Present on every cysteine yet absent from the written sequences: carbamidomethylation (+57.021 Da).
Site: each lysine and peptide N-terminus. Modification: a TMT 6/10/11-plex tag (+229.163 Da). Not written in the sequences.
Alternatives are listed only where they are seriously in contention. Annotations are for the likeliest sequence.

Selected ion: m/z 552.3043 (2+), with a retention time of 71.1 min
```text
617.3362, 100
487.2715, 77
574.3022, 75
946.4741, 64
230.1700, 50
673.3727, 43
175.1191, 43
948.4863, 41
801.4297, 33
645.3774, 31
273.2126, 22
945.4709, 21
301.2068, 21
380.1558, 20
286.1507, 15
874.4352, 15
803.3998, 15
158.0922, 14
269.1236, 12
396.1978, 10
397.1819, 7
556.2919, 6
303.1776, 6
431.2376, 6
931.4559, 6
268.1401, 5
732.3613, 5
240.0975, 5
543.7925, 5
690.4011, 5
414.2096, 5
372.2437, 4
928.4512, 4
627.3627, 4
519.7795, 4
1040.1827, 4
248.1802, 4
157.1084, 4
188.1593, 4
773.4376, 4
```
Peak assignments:
y1: 175.1191
y2: 303.1776
y3: 431.2376
y5: 617.3362
y6: 732.3613
y7: 803.3998
b1: 301.2068
b2: 372.2437
b3: 487.2715
b4: 574.3022
b5: 673.3727
b6: 801.4297
y1-H2O: 157.1084
y1-NH3: 158.0922
y2-NH3: 286.1507
y3-NH3: 414.2096
b4-H2O: 556.2919
a1: 273.2126
a5: 645.3774
a6: 773.4376
precursor-NH3^2: 543.7925
tag ion: 230.1700
Match: AADSVQQR (99%)
Modifications: only the fixed ones | Calculated mass: 1102.5934 Da | Mass error: +0.6 ppm | Matched intensity: 71% | Taxon: Homo sapiens | Residues the ladder does not order: none

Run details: The biological material was derived from Homo sapiens. Recorded for this sample: material: lung tissue; clinical group: never-smoker lung adenocarcinoma without EGFR or ALK alteration; extract: tryptic peptides, high-pH reversed-phase fraction, global proteome; fraction: 15. Proteins were subjected to digestion with trypsin. Acquired on Q Exactive with HCD.